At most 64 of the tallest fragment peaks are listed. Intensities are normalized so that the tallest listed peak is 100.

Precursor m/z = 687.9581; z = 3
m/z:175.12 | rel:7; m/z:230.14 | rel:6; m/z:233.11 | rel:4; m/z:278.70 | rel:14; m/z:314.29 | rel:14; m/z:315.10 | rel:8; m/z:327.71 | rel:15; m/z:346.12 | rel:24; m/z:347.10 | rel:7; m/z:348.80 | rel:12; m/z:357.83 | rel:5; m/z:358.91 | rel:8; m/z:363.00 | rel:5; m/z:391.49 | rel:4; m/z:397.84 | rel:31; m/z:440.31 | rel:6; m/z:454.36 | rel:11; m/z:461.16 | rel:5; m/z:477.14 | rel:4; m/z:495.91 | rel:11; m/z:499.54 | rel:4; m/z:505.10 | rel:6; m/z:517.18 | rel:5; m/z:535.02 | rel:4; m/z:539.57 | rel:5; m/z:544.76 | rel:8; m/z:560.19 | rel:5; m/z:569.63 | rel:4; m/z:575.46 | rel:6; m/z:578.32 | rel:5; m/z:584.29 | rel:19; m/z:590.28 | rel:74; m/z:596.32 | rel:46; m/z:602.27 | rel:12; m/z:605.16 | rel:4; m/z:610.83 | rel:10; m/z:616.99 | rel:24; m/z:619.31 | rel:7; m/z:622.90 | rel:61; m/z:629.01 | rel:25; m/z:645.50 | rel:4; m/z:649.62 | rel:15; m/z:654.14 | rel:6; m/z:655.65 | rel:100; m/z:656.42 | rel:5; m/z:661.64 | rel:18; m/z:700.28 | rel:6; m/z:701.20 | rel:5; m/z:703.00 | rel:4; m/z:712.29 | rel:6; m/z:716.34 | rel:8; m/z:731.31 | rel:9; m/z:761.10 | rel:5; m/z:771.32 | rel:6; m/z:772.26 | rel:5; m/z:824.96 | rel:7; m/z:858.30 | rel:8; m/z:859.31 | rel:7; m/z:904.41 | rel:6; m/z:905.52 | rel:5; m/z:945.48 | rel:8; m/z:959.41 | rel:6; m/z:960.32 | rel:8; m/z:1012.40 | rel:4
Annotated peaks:
175.12: y1
278.70: b3-H3PO4^2
314.29: b4-H3PO4^2
327.71: b3^2
346.12: y3
397.84: b5-H3PO4^2
454.36: b6-H3PO4^2
461.16: y4
560.19: y5
584.29: b9-H3PO4^2
619.31: b10-H3PO4^2
655.65: precursor-H3PO4^3
700.28: y7-H3PO4
703.00: b11-H3PO4^2
771.32: y8-H3PO4
959.41: y10-H3PO4
Best match: [TMT6plex]-S[Phospho]RTAS[Phospho]LTSAAS[Phospho]VDGNR - 0.65; else [TMT6plex]-SRT[Phospho]AS[Phospho]LTSAAS[Phospho]VDGNR - 0.30
Protein's organism: Homo sapiens

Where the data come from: Source species: Homo sapiens. Recorded for this sample: material: liver biopsy; clinical group: chronic hepatitis C virus infection; treatment: before and after direct-acting antiviral therapy mixed in TMT plex. Data acquired on Orbitrap Fusion. The fragment scans are low resolution (about ±0.5 m/z).